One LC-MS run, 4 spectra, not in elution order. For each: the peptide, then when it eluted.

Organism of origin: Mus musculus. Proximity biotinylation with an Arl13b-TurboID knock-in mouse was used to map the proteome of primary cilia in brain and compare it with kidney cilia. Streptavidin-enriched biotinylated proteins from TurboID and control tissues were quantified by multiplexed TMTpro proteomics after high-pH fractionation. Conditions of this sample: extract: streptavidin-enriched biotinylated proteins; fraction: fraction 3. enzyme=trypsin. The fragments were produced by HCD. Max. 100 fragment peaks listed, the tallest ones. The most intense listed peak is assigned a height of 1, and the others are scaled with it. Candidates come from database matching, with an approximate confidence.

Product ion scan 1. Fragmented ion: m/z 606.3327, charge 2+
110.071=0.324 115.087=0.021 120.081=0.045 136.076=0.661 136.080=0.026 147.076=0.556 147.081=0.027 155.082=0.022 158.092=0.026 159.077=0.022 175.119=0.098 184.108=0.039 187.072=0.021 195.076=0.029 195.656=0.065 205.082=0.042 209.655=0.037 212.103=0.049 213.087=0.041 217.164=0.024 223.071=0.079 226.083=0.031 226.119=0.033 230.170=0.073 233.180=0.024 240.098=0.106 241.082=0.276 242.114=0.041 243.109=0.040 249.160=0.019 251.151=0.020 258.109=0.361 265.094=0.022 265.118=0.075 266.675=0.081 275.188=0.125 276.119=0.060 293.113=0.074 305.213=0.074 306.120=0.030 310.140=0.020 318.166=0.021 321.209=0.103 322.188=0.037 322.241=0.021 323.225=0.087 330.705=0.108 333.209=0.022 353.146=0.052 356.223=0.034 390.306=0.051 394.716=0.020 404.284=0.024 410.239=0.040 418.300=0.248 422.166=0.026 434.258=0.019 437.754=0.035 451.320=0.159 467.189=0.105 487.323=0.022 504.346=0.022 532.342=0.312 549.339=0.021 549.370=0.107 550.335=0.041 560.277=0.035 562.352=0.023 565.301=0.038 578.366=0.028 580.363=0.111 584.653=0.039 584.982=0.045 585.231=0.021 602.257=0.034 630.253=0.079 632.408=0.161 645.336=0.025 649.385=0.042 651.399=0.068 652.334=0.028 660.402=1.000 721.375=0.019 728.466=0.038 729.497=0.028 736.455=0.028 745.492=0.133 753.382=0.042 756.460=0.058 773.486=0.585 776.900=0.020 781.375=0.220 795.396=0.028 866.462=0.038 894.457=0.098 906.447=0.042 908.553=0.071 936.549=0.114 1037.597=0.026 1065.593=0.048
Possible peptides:
#1 [TMTpro]-INQLYEQ - fairly confident, 95%
Fragment assignments:
- immonium Y, 136.076
- y1, 147.076
- int(NQ), 243.109
- y2-H2O, 258.109
- int(YE-CO), 265.118
- y2, 276.119
- int(YE), 293.113
- whole tag, 305.213
- a1, 390.306
- b1, 418.300
- a2, 504.346
- b2, 532.342
- a3, 632.408
- b3, 660.402
- a4, 745.492
- b4-NH3, 756.460
- b4, 773.486
- a5, 908.553
- b5, 936.549
- a6, 1037.597
- b6, 1065.593
RT (min): 32.9

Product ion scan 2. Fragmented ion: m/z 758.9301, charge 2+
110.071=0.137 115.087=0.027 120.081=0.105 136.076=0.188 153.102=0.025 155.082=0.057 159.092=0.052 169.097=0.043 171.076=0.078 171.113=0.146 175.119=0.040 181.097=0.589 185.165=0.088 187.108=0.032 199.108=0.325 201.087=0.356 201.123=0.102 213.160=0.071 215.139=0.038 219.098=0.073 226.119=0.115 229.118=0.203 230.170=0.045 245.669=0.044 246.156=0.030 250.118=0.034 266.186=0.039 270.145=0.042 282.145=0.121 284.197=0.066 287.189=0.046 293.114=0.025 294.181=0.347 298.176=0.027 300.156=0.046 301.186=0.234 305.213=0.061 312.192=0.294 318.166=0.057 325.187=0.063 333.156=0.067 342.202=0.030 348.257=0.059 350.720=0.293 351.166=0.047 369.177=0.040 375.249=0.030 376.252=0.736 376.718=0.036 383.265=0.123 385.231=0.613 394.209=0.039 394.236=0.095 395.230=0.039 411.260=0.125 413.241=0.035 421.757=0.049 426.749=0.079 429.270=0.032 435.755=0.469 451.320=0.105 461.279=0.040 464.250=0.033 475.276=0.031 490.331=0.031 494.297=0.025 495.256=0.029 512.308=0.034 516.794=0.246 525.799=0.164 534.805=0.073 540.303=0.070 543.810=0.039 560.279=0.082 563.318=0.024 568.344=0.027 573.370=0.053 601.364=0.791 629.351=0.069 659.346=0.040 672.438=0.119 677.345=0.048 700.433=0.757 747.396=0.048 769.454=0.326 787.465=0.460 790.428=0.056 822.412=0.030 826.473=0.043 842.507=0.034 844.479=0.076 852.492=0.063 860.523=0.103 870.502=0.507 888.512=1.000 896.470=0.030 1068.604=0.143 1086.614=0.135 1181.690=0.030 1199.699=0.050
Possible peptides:
#1 [TMTpro]-APQVSTPTLVEA - confident, 99%
Fragment assignments:
- int(VS-H2O), 169.097
- int(TP-CO), 171.113
- int(TP-H2O), 181.097
- int(LV-CO), 185.165
- int(VS), 187.108
- int(TP), 199.108
- y2-H2O, 201.087
- int(VE-CO), 201.123
- int(LV), 213.160
- int(TL), 215.139
- y2, 219.098
- int(PQ), 226.119
- int(VE), 229.118
- int(PTL-H2O), 294.181
- y3-H2O, 300.156
- whole tag, 305.213
- int(PTL), 312.192
- y3, 318.166
- int(PQV), 325.187
- int(LVE), 342.202
- a1, 348.257
- b1, 376.252
- int(PTLV), 411.260
- y4-H2O, 413.241
- int(PTLVE), 540.303
- a3, 573.370
- b3, 601.364
- y6, 629.351
- a4, 672.438
- b4, 700.433
- b5-H2O, 769.454
- b5, 787.465
- a6, 860.523
- b6-H2O, 870.502
- b6, 888.512
- b8-H2O, 1068.604
- b8, 1086.614
- b9-H2O, 1181.690
- b9, 1199.699
RT (min): 42.7

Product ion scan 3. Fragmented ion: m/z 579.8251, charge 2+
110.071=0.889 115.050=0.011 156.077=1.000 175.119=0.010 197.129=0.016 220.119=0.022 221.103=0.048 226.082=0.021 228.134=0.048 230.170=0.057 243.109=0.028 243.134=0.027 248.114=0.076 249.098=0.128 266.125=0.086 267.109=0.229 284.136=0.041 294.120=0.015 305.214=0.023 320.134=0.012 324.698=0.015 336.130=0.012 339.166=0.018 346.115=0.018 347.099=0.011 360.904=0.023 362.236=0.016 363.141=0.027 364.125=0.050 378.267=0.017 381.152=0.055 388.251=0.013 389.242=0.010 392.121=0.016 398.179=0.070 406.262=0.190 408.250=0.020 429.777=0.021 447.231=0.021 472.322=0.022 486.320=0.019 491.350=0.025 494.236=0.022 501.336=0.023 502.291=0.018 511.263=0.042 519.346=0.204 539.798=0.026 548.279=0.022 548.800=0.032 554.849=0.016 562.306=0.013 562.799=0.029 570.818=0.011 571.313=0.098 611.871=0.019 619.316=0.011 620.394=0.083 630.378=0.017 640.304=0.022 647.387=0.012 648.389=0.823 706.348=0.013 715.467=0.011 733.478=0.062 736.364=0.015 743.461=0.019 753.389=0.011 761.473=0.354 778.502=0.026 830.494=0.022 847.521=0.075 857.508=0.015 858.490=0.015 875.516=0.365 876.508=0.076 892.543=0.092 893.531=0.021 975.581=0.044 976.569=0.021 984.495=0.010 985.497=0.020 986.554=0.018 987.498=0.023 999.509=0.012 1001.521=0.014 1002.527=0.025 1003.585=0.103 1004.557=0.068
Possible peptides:
#1 [TMTpro]-TLELNQH - confident, 99%
Fragment assignments:
- immonium H, 110.071
- y1, 156.077
- int(LN), 228.134
- int(NQ), 243.109
- int(LE), 243.134
- y2-H2O, 266.125
- y2-NH3, 267.109
- y2, 284.136
- whole tag, 305.214
- a1, 378.267
- y3-NH3, 381.152
- y3, 398.179
- b1, 406.262
- a2, 491.350
- y4-NH3, 494.236
- b2-H2O, 501.336
- y4, 511.263
- b2, 519.346
- precursor-H2O++, 570.818
- precursor-NH3++, 571.313
- a3, 620.394
- b3-H2O, 630.378
- y5, 640.304
- b3, 648.389
- a4, 733.478
- y6-NH3, 736.364
- b4-H2O, 743.461
- y6, 753.389
- b4, 761.473
- a5, 847.521
- b5-H2O, 857.508
- b5-NH3, 858.490
- b5, 875.516
- b6-NH3, 986.554
RT (min): 20.6

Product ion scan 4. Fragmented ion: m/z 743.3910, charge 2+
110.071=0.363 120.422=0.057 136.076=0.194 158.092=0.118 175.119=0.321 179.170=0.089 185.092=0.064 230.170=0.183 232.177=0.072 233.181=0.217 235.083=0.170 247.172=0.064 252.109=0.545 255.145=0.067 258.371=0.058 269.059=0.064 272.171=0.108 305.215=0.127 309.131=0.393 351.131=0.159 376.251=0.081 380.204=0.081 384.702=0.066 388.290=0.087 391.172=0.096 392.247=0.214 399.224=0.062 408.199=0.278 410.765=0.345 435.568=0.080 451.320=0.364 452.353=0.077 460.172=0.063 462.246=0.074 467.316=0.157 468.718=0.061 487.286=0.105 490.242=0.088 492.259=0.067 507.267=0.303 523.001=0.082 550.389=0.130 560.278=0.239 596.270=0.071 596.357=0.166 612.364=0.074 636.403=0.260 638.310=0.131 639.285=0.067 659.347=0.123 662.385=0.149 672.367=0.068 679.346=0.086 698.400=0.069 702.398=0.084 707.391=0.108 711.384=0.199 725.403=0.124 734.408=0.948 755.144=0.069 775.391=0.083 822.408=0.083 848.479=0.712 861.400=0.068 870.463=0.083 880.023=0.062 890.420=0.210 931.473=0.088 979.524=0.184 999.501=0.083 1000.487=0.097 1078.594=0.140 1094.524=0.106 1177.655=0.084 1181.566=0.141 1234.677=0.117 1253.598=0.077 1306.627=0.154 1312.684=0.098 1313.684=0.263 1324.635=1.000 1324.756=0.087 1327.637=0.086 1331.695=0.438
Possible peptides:
#1 NHGVVMPDANK[TMTpro] - confident, 99%
Fragment assignments:
- immonium H, 110.071
- b2-NH3, 235.083
- b2, 252.109
- whole tag, 305.215
- b3, 309.131
- a4, 380.204
- b4-NH3, 391.172
- b4, 408.199
- y1, 451.320
- b5-NH3, 490.242
- b5, 507.267
- y3, 636.403
- b6, 638.310
- y5, 848.479
- y6, 979.524
- y7, 1078.594
- y8, 1177.655
- y9, 1234.677
RT (min): 15.0